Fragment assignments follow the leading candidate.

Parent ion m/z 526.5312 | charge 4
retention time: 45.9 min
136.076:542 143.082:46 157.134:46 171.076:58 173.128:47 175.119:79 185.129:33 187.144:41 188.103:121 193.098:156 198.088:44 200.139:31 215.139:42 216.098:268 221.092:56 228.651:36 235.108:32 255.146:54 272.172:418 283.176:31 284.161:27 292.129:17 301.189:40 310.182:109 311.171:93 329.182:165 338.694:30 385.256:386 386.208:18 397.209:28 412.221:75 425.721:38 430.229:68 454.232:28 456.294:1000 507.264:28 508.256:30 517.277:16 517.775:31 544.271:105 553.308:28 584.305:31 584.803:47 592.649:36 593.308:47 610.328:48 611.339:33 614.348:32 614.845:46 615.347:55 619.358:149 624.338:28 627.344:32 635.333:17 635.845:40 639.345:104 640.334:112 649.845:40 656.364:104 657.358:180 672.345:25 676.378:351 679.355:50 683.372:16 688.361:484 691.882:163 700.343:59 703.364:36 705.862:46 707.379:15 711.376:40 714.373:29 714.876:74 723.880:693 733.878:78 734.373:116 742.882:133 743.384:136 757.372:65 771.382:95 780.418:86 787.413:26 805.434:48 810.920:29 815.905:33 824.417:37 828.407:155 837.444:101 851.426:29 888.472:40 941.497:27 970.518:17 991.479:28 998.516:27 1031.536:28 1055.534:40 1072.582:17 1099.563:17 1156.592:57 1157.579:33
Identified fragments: 456.294 y4; 723.880 y13 2+; 136.076 imm(Y); 688.361 y12 2+; 272.172 y2; 385.256 y3; 676.378 y6; 216.098 b2; 657.358 b6; 329.182 b3; 691.882 y13-CH4SO 2+; 193.098 internal GY-CO; 619.358 y5; 743.384 b14 2+ iso1; 742.882 b14 2+; 188.103 a2; 734.373 b14-NH3 2+; 640.334 b6-NH3; 310.182 y5 2+; 544.271 b5; 656.364 y12-CH4SO 2+; 639.345 b6-H2O; 837.444 y15 2+; 311.171 b3-H2O; 780.418 y14 2+; 175.119 y1; 733.878 b14-H2O 2+; 412.221 b4-H2O; 714.876 y13-H2O 2+; 430.229 b4; 221.092 internal GY; 615.347 y11 2+ iso1; 255.146 y2-NH3; 679.355 y12-H2O 2+; 593.308 b11 2+; 614.845 y11 2+; 705.862 b13-NH3 2+; 157.134 internal IA-CO; 198.088 b2-H2O; 215.139 internal TL; 187.144 internal TL-CO; 649.845 b12 2+; 301.189 a3; 824.417 b15 2+; 228.651 y4 2+; 185.129 internal IA; 815.905 b15-NH3 2+; 235.108 internal YA; 584.305 b11-H2O 2+; 338.694 y6 2+; 714.373 b13 2+; 851.426 b16-NH3 2+; 1031.536 b9; 454.232 internal PGLEG; 397.209 internal PGLE; 507.264 b9-H2O 2+; 787.413 y7-H2O; 292.129 internal GYA; 1072.582 y10
Peptide: NTLTNIAM[Oxidation]RPGLEGYALPR
Certainty: 0.99
Other contenders: none
Formula: C91H151N27O28S | Monoisotopic mass: 2102.0943 Da | Cleavages seen: 16 of 18 | From protein: DNA replication licensing factor MCM5 (MCM5, P33992) | Location: 177-195 | Organism: Homo sapiens | Precursor neutral mass: 2102.096 Da | Order not fixed by the main ion series: N1-T2, P10-G11

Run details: Sample origin: Homo sapiens. Digestion enzyme: trypsin. The fragmentation method was HCD.